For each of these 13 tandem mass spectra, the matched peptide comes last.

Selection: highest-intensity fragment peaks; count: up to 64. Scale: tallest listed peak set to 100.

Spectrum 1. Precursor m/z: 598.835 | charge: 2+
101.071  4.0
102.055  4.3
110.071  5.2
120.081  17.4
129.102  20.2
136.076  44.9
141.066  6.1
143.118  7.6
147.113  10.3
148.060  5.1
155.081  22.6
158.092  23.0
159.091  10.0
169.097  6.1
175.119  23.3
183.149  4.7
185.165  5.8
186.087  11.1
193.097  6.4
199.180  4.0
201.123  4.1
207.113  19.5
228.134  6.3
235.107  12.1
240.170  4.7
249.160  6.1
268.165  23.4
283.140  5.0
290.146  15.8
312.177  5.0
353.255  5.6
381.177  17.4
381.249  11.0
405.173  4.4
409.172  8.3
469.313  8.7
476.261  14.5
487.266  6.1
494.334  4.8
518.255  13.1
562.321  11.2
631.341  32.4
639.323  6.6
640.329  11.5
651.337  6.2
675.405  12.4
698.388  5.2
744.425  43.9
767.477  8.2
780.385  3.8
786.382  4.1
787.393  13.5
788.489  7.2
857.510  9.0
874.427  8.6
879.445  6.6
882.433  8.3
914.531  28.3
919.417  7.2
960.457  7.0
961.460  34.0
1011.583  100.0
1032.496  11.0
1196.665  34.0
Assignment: NAPGIIIIDDR
Confidence: 0.99
Mods: none; Calculated monoisotopic mass: 1195.6561 Da; Intensity explained: 45%; Bonds covered: 9 of 10; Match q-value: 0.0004; Residues the ladder does not order: N1-A2
Peak assignments: a2 158.092 | y1 175.119 | b2 186.087 | internal-PGI 268.165 | b3 283.140 | y2 290.146 | internal-PGII 381.249 | y3 405.173 | internal-PGIII 494.334 | y4 518.255 | y5 631.341 | y6 744.425 | y7 857.510 | y8 914.531 | y9 1011.583 | parent 1196.665

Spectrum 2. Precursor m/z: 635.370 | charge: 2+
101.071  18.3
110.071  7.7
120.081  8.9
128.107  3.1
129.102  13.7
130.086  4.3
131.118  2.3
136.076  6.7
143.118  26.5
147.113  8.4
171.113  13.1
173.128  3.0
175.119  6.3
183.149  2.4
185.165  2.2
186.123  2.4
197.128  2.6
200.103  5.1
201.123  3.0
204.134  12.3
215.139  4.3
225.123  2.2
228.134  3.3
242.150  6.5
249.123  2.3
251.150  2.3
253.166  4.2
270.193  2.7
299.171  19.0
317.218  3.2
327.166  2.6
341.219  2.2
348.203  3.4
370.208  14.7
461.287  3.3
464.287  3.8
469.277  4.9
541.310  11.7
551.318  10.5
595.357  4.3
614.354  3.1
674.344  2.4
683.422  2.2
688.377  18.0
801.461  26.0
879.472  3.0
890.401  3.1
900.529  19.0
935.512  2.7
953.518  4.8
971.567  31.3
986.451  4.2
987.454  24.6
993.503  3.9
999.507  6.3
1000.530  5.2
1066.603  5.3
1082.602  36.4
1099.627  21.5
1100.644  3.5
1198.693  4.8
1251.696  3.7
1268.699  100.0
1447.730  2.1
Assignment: AVQAVLHSFLGK
Confidence: 0.99
Mods: none; Calculated monoisotopic mass: 1268.7241 Da; Intensity explained: 61%; Bonds covered: 11 of 11; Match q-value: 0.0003; Residues the ladder does not order: none
Peak assignments: Q immonium 101.071 | H immonium 110.071 | F immonium 120.081 | y1-H2O 129.102 | y1-NH3 130.086 | a2 143.118 | y1 147.113 | b2 171.113 | y2-H2O 186.123 | internal-QA 200.103 | y2 204.134 | internal-VQ 228.134 | internal-LH 251.150 | b3 299.171 | y3 317.218 | b4 370.208 | y4 464.287 | b5 469.277 | y10-H2O++ 541.310 | y5 551.318 | y6 688.377 | y7 801.461 | y8 900.529 | b9-H2O 935.512 | b9 953.518 | y9 971.567 | b10 1066.603 | y10-NH3 1082.602 | y10 1099.627 | y11 1198.693

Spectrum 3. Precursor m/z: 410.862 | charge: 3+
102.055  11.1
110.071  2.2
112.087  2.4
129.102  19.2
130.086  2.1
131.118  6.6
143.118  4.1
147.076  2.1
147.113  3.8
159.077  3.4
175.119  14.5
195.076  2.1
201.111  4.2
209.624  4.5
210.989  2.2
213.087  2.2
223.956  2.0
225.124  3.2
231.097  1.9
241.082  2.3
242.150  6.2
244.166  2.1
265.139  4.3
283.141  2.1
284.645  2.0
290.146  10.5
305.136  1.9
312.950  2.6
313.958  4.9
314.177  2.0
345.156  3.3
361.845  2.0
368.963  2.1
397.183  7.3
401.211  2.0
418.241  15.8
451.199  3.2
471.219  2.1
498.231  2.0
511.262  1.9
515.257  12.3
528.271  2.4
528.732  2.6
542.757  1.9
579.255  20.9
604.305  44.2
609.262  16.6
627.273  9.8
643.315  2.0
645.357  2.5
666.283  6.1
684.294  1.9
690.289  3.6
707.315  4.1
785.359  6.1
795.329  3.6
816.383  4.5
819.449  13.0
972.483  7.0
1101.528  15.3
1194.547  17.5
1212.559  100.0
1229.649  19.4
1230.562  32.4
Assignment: EERPDGEKDR
Confidence: 0.99
Mods: none; Calculated monoisotopic mass: 1229.5636 Da; Intensity explained: 44%; Bonds covered: 8 of 9; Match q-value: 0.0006; Residues the ladder does not order: P4-D5
Peak assignments: a1 102.055 | R-NH3 immonium 112.087 | y1 175.119 | y3-NH3++ 201.111 | y3++ 209.624 | a2 231.097 | b2-H2O 241.082 | y4-H2O++ 265.139 | y2 290.146 | b5-H2O++ 305.136 | b3-H2O 397.183 | y3-NH3 401.211 | y3 418.241 | b8++ 471.219 | internal-ERPD 498.231 | b9++ 528.732 | y9-NH3++ 542.757 | y5 604.305 | b5-H2O 609.262 | b5 627.273 | b6-H2O 666.283 | b6 684.294 | b7-H2O 795.329 | y7 816.383 | y8 972.483 | y9 1101.528 | parent 1230.562

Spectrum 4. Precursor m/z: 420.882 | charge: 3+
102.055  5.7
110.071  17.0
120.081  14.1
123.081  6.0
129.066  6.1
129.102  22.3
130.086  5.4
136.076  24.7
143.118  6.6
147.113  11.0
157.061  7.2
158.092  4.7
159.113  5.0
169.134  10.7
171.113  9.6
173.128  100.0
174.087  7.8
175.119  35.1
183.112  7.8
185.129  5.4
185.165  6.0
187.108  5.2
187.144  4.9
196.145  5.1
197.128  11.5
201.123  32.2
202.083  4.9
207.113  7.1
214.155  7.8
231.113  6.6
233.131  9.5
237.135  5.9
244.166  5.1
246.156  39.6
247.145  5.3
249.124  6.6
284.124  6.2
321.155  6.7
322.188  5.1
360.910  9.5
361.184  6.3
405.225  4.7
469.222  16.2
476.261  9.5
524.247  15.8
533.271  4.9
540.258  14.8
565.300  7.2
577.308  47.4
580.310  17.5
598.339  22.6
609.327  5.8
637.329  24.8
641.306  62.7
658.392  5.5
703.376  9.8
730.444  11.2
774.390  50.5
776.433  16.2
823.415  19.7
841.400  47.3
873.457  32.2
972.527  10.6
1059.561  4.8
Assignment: NSSVVHIYDAR
Confidence: 0.99
Mods: none; Calculated monoisotopic mass: 1259.6258 Da; Intensity explained: 29%; Bonds covered: 9 of 10; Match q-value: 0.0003; Residues the ladder does not order: N1-S2
Peak assignments: H immonium 110.071 | Y immonium 136.076 | y1-NH3 158.092 | a2 174.087 | y1 175.119 | b2 202.083 | y2 246.156 | y3 361.184 | y4 524.247 | y5 637.329 | y6 774.390 | y7 873.457 | y8 972.527 | y9 1059.561

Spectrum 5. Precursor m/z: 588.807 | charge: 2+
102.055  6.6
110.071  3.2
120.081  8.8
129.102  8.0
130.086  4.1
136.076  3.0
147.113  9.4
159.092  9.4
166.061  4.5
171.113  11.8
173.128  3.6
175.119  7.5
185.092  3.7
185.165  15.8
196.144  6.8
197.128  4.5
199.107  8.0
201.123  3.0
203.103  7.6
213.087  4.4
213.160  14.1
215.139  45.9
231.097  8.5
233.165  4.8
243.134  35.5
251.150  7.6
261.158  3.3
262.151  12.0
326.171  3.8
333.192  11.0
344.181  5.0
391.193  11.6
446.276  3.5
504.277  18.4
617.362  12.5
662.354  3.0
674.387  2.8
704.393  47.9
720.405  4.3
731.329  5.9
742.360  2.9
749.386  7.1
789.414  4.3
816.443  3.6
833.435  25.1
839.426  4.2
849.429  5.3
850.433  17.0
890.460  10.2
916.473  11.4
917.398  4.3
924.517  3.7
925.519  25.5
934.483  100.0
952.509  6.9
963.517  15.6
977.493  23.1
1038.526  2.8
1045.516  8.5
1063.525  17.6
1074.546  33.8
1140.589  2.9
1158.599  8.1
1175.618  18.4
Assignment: LETESLLESR
Confidence: 0.99
Mods: none; Calculated monoisotopic mass: 1175.6034 Da; Intensity explained: 52%; Bonds covered: 9 of 9; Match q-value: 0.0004; Residues the ladder does not order: none
Peak assignments: E immonium 102.055 | internal-SL-CO 173.128 | y1 175.119 | internal-SL 201.123 | internal-ET-CO 203.103 | internal-ET-H2O 213.087 | a2 215.139 | internal-ET 231.097 | b2 243.134 | y2 262.151 | b3-H2O 326.171 | b3 344.181 | y3 391.193 | y4 504.277 | y5 617.362 | y6 704.393 | y7 833.435 | y8-H2O 916.473 | y8 934.483 | y9-H2O 1045.516 | y9 1063.525

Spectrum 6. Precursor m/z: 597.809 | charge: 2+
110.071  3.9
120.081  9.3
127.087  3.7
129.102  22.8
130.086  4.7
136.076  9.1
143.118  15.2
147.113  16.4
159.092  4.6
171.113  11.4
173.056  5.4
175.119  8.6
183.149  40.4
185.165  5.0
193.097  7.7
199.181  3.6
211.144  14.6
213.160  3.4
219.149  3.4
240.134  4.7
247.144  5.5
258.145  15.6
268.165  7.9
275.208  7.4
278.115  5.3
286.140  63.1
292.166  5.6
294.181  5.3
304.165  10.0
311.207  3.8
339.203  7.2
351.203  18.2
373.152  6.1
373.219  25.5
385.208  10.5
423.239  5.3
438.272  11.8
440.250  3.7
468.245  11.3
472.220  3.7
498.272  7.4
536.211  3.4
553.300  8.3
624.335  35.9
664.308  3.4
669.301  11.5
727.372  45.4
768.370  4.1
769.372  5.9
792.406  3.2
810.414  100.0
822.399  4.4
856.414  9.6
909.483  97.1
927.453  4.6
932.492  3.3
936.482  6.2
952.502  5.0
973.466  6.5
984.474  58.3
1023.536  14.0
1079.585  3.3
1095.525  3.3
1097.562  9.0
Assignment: DGIVWADYKK
Confidence: 0.99
Mods: none; Calculated monoisotopic mass: 1193.6081 Da; Intensity explained: 54%; Bonds covered: 9 of 9; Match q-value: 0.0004; Residues the ladder does not order: none
Peak assignments: y1-H2O 129.102 | y1-NH3 130.086 | Y immonium 136.076 | internal-GI-CO 143.118 | y1 147.113 | W immonium 159.092 | internal-GI 171.113 | b2 173.056 | internal-IV-CO 185.165 | internal-IV 213.160 | a3 258.145 | y2 275.208 | b3 286.140 | internal-YK 292.166 | internal-WAD 373.152 | b4 385.208 | y3 438.272 | internal-VWAD 472.220 | internal-WADY 536.211 | y4 553.300 | y5 624.335 | y6-H2O 792.406 | y6 810.414 | y7 909.483 | y9 1079.585

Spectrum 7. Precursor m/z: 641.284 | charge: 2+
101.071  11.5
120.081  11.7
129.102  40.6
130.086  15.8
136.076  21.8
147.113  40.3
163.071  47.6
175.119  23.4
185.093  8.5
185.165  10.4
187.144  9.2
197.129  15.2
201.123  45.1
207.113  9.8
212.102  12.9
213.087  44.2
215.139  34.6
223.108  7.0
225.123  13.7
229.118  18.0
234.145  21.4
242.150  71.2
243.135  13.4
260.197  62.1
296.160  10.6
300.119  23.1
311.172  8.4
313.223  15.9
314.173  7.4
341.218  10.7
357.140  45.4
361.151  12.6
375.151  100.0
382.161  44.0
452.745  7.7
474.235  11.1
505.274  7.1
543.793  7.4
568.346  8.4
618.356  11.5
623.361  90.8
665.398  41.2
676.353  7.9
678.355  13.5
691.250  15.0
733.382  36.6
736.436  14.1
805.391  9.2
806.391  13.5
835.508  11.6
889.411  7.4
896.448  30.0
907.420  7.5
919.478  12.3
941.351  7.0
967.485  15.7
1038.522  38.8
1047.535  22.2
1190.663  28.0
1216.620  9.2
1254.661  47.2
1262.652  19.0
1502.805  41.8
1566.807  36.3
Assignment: AGLVSYGDGSPDSG
Confidence: 0.90
Mods: none; Calculated monoisotopic mass: 1280.5521 Da; Intensity explained: 25%; Bonds covered: 5 of 13; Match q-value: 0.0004; Residues the ladder does not order: A1-L3, S5-Y6, G7-S10, P11-D12, S13-G14
Peak assignments: a2 101.071 | Y immonium 136.076 | y2 163.071 | b3 242.150 | internal-SPD 300.119 | a4 313.223 | b4 341.218 | y4-H2O 357.140 | y4 375.151 | y8 691.250 | b10-H2O 889.411 | b10 907.420 | y10 941.351

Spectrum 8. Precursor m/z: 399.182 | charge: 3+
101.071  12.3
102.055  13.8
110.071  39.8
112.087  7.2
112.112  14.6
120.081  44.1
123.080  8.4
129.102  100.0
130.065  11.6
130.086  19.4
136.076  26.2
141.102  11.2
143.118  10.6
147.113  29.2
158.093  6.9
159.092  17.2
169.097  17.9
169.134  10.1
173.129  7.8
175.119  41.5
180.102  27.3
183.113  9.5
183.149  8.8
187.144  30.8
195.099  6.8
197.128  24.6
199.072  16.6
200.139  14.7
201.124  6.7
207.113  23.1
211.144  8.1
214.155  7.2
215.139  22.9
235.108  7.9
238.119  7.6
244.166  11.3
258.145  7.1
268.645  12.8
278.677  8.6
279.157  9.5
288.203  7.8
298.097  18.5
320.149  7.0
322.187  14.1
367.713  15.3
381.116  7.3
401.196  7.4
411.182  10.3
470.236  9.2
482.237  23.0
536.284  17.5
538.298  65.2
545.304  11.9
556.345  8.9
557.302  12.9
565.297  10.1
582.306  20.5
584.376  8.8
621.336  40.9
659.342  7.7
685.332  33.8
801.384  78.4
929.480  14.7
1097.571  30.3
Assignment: C[Carbamidomethyl]HLEWGHEK
Confidence: 0.98
Mods: carbamidomethylation on C1; Calculated monoisotopic mass: 1194.5240 Da; Intensity explained: 24%; Bonds covered: 5 of 8; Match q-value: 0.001; Residues the ladder does not order: C1-H2, E4-W5, H7-E8
Peak assignments: E immonium 102.055 | H immonium 110.071 | y1-H2O 129.102 | y1-NH3 130.086 | y1 147.113 | W immonium 159.092 | y3++ 207.113 | y2-H2O 258.145 | b2 298.097 | y5-NH3++ 320.149 | b3 411.182 | y4 470.236

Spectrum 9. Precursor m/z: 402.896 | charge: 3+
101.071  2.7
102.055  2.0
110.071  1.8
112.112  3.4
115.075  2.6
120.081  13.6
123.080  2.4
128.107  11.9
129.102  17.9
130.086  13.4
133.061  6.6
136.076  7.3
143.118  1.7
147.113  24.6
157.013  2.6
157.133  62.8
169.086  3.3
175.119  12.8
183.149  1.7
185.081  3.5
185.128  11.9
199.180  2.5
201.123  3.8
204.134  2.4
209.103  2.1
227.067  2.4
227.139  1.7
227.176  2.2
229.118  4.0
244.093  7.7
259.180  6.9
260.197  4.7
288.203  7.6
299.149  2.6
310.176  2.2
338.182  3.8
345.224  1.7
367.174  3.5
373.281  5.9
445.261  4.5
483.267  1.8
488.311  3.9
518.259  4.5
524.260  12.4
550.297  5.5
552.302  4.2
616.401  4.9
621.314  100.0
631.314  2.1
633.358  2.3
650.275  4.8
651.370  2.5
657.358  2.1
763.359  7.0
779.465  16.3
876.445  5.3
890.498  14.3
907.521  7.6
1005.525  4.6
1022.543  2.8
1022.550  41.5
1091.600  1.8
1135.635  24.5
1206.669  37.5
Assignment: ALDQYKDLLK
Confidence: 0.99
Mods: none; Calculated monoisotopic mass: 1205.6656 Da; Intensity explained: 55%; Bonds covered: 9 of 9; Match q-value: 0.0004; Residues the ladder does not order: none
Peak assignments: Q immonium 101.071 | y1-H2O 129.102 | y1-NH3 130.086 | Y immonium 136.076 | y1 147.113 | a2 157.133 | b2 185.128 | internal-LL-CO 199.180 | internal-LD-CO 201.123 | internal-LL 227.176 | internal-LD 229.118 | internal-DQ 244.093 | y2 260.197 | y3 373.281 | y7-H2O++ 445.261 | y4 488.311 | y5 616.401 | y6 779.465 | y7-NH3 890.498 | y7 907.521 | y8-NH3 1005.525 | y8 1022.550 | y9 1135.635 | parent 1206.669

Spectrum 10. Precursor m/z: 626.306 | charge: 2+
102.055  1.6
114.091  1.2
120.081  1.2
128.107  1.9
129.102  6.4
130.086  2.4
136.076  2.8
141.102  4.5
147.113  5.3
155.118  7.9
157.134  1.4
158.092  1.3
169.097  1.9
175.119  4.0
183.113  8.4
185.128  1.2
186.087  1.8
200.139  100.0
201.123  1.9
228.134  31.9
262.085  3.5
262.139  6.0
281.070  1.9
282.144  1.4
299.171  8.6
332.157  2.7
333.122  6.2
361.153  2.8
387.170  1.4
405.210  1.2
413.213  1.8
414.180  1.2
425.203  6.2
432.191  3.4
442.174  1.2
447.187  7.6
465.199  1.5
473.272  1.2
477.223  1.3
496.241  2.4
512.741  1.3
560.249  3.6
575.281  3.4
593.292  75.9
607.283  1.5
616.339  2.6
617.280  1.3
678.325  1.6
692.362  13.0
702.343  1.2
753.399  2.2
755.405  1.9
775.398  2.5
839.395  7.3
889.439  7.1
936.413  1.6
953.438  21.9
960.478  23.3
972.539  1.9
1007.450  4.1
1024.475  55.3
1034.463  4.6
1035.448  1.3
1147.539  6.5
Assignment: NIANM[Oxidation]VPAYDK
Confidence: 0.99
Mods: oxidation on M5; Calculated monoisotopic mass: 1250.5965 Da; Intensity explained: 87%; Bonds covered: 9 of 10; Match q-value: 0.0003; Residues the ladder does not order: N1-I2
Peak assignments: y1-H2O 129.102 | y1-NH3 130.086 | Y immonium 136.076 | internal-PA-CO 141.102 | y1 147.113 | internal-IA-CO 157.134 | internal-AN-CO 158.092 | internal-PA 169.097 | internal-IA 185.128 | internal-AN 186.087 | a2 200.139 | b2 228.134 | internal-NM[Oxidation] 262.085 | y2 262.139 | b3-NH3 282.144 | b3 299.171 | internal-PAY 332.157 | internal-ANM[Oxidation] 333.122 | internal-NM[Oxidation]V 361.153 | b4 413.213 | y3 425.203 | internal-ANM[Oxidation]V 432.191 | internal-PAYD 447.187 | y8++ 477.223 | y4 496.241 | y9++ 512.741 | b5 560.249 | y5-H2O 575.281 | y5 593.292 | y6 692.362 | y7-CH4SO 775.398 | y7 839.395 | y8-CH4SO 889.439 | y8-NH3 936.413 | y8 953.438 | y9-CH4SO 960.478 | y9-NH3 1007.450 | y9 1024.475

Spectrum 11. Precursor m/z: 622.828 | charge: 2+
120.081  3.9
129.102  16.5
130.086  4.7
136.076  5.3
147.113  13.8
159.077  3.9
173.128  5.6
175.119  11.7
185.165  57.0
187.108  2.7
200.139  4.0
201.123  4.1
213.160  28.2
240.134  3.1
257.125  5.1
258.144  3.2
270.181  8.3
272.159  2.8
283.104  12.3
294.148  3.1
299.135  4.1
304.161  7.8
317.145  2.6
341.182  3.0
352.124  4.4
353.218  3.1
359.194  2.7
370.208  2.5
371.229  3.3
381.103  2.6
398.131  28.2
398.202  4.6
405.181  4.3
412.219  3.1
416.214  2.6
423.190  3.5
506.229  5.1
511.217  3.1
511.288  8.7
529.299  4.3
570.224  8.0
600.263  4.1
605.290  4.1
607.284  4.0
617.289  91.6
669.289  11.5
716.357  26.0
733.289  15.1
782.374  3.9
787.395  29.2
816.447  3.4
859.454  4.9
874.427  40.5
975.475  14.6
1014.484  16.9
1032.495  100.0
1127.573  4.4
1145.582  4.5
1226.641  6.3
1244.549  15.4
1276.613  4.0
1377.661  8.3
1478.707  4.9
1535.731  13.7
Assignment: VLGTSAVPSEER
Confidence: 0.99
Mods: none; Calculated monoisotopic mass: 1243.6408 Da; Intensity explained: 65%; Bonds covered: 9 of 11; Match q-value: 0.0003; Residues the ladder does not order: P8-E10
Peak assignments: internal-GT 159.077 | y1 175.119 | a2 185.165 | b2 213.160 | internal-SAV-H2O 240.134 | internal-SAV 258.144 | b3 270.181 | internal-LGT 272.159 | y2 304.161 | internal-GTSA 317.145 | b4-H2O 353.218 | internal-LGTS 359.194 | b4 371.229 | b6-H2O 511.288 | b6 529.299 | y5-NH3 600.263 | y5 617.289 | y6 716.357 | y7 787.395 | y8 874.427 | y9 975.475 | y10-H2O 1014.484 | y10 1032.495 | y11-H2O 1127.573 | y11 1145.582

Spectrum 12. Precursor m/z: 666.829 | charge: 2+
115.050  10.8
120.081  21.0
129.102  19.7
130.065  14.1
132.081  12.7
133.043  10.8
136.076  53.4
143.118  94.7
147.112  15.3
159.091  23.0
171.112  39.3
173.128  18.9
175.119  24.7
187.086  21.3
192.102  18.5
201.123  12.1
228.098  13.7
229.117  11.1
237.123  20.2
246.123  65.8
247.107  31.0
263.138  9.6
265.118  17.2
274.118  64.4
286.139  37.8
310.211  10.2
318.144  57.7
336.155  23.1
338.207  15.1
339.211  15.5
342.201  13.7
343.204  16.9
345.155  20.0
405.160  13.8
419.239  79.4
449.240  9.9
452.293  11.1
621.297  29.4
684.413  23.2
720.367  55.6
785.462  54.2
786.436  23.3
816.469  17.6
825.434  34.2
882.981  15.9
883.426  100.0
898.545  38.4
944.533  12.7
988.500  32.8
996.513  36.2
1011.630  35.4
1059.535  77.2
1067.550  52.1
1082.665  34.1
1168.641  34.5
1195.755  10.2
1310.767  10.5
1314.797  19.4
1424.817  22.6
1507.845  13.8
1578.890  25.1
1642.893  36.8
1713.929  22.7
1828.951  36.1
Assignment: SWAYSSLDLYK
Confidence: 0.90
Mods: none; Calculated monoisotopic mass: 1331.6398 Da; Intensity explained: 22%; Bonds covered: 4 of 10; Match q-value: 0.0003; Residues the ladder does not order: S1-W2, S5-Y10
Peak assignments: y1-H2O 129.102 | Y immonium 136.076 | y1 147.112 | W immonium 159.091 | a2 246.123 | b2 274.118 | internal-LDL 342.201 | b3 345.155 | y7 825.434 | y8 988.500 | y9 1059.535

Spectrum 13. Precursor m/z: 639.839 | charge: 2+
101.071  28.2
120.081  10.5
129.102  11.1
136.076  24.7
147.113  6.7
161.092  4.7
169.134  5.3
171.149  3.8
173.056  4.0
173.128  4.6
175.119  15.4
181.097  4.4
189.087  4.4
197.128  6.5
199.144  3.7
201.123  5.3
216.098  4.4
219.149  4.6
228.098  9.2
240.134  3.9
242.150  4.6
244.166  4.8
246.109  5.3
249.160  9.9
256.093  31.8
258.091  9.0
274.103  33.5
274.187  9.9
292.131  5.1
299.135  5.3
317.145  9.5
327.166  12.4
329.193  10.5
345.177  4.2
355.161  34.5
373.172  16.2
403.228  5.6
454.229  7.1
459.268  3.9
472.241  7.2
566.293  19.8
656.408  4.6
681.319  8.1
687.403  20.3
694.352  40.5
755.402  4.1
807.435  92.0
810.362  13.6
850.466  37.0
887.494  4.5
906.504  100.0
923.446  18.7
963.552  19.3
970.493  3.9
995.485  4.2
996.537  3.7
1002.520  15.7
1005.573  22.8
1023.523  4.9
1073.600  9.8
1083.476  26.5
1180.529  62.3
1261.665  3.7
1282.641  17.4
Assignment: DGTVVLQYEVR
Confidence: 0.99
Mods: none; Calculated monoisotopic mass: 1277.6616 Da; Intensity explained: 56%; Bonds covered: 9 of 10; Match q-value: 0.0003; Residues the ladder does not order: D1-G2
Peak assignments: Q immonium 101.071 | Y immonium 136.076 | internal-VV-CO 171.149 | b2 173.056 | internal-TV-CO 173.128 | y1 175.119 | internal-VV 199.144 | internal-TV 201.123 | internal-LQ 242.150 | a3 246.109 | b3-H2O 256.093 | b3 274.103 | y2 274.187 | internal-QY 292.131 | a4 345.177 | b4-H2O 355.161 | b4 373.172 | y3 403.228 | b5-H2O 454.229 | b5 472.241 | y4 566.293 | y5 694.352 | y6 807.435 | y7 906.504 | y8 1005.573

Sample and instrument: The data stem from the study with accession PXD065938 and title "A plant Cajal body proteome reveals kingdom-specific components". Species of origin: Nicotiana benthamiana. Digestion of the proteins employed trypsin. Fragment peaks have been charge-reduced to 1+ wherever their charge could be determined.